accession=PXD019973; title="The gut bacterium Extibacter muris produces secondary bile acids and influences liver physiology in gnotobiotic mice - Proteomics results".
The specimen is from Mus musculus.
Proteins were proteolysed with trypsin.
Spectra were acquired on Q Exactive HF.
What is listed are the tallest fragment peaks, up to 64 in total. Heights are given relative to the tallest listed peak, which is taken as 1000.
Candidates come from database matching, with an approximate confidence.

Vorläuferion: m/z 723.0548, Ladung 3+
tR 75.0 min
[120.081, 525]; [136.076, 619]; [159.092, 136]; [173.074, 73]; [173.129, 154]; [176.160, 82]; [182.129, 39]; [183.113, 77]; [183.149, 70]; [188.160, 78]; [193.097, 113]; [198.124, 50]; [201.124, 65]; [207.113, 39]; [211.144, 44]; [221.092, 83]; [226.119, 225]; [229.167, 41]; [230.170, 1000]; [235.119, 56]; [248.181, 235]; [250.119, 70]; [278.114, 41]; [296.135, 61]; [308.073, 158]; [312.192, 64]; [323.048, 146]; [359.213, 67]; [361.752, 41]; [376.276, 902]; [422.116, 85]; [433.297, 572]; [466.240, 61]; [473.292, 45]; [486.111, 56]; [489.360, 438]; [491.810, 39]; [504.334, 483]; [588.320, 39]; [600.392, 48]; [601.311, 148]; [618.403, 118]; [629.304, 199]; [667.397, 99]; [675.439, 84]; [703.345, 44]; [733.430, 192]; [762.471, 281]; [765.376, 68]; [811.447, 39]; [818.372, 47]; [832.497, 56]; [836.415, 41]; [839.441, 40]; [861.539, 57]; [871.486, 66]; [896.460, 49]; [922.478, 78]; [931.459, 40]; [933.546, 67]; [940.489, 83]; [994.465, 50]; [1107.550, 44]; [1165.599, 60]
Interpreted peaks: 376.276 = y1 +K(tmt); 489.360 = y2 +L; 618.403 = y3 +E; 733.430 = y4 +D; 832.497 = y5 +V; 933.546 = y6 +T; 931.459 = b6; 600.392 = y3-H2O; 201.124 = a2; 588.320 = internal DDK(tmt); 703.345 = internal DDDK(tmt); 120.081 = F immonium; 230.170 = tag ion
Proposed sequence: IDDDK(tmt)DGFVTVDELK(tmt) [confident, 99%]
Modified residues: a TMT 6/10/11-plex tag on K5 and a TMT 6/10/11-plex tag on K15
Elemental formula: C90[13C]8H157N19[15N]2O33
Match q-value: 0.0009
From protein: Calumenin (Calu, O35887)
Position in protein: 80-94
Taxon: Mus musculus
Measured neutral mass: 2166.143 Da